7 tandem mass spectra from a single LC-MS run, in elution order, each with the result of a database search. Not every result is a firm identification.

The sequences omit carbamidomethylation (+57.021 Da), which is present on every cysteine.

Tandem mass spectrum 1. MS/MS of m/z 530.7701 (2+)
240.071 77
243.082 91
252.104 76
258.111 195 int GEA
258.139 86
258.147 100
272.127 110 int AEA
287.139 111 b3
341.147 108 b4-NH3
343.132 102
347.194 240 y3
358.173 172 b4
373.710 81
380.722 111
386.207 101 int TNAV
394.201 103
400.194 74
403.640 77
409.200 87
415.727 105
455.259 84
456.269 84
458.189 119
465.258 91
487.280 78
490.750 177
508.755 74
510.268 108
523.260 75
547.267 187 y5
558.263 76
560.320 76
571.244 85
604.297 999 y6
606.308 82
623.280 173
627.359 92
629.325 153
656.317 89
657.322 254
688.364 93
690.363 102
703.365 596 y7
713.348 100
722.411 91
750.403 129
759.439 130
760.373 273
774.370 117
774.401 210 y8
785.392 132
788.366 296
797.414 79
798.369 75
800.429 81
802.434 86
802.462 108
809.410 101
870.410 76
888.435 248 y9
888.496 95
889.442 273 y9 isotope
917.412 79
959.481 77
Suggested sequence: ATNAVGEAEAK
Estimated confidence: 0.90
Calculated monoisotopic mass: 1059.5197 Da; Matched intensity: 39%; Observed mass: 1059.526 Da

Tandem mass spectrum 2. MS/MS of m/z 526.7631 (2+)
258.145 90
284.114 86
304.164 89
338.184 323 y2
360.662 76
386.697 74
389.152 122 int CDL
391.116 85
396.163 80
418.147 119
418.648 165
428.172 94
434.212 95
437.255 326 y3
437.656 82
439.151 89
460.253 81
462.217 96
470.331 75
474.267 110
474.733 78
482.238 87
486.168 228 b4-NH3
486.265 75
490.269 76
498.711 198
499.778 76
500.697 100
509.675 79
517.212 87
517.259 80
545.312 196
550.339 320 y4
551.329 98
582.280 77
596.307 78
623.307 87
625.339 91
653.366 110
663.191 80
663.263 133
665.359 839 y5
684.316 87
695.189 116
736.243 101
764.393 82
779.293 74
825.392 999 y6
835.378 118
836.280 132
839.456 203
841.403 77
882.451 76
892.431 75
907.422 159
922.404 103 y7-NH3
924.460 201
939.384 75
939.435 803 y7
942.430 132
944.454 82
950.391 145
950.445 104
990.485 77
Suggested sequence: LNCDLVYR
Estimated confidence: 0.98
Calculated monoisotopic mass: 1051.5121 Da; Matched intensity: 42%; Observed mass: 1051.512 Da

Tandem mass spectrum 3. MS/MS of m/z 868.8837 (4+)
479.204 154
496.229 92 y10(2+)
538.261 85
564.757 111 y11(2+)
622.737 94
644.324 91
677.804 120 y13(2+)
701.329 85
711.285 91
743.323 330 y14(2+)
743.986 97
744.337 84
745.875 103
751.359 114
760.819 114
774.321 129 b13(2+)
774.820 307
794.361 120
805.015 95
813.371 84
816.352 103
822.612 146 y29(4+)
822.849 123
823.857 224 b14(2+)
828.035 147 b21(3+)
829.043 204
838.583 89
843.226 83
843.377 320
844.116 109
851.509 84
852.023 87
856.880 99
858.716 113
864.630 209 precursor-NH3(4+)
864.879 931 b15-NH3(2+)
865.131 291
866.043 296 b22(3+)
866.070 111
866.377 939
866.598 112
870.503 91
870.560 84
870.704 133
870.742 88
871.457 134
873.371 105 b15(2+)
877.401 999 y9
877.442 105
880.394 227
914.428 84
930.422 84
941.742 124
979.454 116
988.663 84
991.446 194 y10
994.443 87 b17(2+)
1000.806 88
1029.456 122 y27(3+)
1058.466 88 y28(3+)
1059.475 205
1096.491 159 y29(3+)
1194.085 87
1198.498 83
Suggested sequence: NANSSEFDKCEHQVVIEMPEHNPGAMGGTMR
Estimated confidence: 0.90
Calculated monoisotopic mass: 3471.5064 Da; Matched intensity: 41%; Observed mass: 3471.506 Da

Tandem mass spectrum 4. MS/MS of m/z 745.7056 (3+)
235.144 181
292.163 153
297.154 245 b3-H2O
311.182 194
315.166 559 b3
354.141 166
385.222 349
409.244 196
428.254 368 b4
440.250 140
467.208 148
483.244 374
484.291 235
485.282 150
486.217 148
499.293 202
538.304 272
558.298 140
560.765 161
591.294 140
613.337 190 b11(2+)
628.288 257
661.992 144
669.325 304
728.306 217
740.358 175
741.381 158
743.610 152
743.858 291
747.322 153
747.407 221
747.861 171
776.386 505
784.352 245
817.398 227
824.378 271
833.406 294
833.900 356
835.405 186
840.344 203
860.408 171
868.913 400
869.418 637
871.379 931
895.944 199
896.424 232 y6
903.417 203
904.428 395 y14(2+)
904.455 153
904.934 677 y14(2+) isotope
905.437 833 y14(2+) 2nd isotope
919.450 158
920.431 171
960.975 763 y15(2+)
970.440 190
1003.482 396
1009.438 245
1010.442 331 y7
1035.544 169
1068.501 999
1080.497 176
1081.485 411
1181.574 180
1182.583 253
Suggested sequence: NISIEKPSIGWNCFDWLR
Estimated confidence: 0.30
Observed mass: 2234.095 Da

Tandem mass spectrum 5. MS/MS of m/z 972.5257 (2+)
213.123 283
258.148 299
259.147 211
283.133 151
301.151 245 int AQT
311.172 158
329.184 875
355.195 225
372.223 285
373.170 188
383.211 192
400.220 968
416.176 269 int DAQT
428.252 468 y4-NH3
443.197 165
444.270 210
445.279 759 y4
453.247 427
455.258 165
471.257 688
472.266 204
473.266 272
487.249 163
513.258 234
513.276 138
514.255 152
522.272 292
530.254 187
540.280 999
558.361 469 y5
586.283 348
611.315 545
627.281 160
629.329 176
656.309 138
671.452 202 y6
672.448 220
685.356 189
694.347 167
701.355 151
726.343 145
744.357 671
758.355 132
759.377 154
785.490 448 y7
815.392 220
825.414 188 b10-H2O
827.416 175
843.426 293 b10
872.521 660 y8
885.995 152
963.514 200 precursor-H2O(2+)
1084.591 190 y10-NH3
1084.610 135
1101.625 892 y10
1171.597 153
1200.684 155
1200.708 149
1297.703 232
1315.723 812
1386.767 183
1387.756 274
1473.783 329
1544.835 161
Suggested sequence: SAIAAATADAQTSNLIQAVK
Estimated confidence: 0.85
Calculated monoisotopic mass: 1943.0324 Da; Matched intensity: 27%; Observed mass: 1943.037 Da

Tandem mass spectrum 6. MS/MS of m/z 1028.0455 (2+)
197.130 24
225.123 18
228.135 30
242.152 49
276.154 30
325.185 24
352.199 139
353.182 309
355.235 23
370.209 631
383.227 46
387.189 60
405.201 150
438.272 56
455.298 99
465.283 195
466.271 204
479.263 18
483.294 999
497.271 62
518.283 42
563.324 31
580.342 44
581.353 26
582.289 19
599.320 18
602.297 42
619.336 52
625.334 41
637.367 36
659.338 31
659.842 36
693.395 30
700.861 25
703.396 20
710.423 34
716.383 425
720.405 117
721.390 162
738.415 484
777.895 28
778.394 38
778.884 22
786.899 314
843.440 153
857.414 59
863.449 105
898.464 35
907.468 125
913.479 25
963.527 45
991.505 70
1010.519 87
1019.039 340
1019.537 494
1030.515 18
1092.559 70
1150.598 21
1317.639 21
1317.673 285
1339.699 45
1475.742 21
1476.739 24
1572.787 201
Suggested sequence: no peptide assigned
Observed mass: 2054.076 Da

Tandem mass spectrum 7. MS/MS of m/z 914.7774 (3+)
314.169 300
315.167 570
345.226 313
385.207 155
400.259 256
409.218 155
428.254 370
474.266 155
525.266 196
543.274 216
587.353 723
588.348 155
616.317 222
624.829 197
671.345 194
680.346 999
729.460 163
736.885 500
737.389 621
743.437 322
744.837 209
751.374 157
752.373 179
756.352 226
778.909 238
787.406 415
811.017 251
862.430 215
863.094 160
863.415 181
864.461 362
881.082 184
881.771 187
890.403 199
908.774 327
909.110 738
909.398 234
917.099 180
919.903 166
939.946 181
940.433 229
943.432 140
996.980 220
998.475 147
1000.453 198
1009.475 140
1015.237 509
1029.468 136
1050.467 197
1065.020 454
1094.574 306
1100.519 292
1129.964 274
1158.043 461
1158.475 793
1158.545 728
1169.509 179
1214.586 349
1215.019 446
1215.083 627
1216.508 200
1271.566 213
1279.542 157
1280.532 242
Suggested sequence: no reliable match
Observed mass: 2741.310 Da

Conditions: Biological source: Adineta vaga. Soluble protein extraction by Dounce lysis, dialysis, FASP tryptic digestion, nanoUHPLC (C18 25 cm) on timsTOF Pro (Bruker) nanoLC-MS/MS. Recorded for this sample: material: whole animal soluble protein extract. Digestion protease: trypsin. The peptides were measured on timsTOF Pro.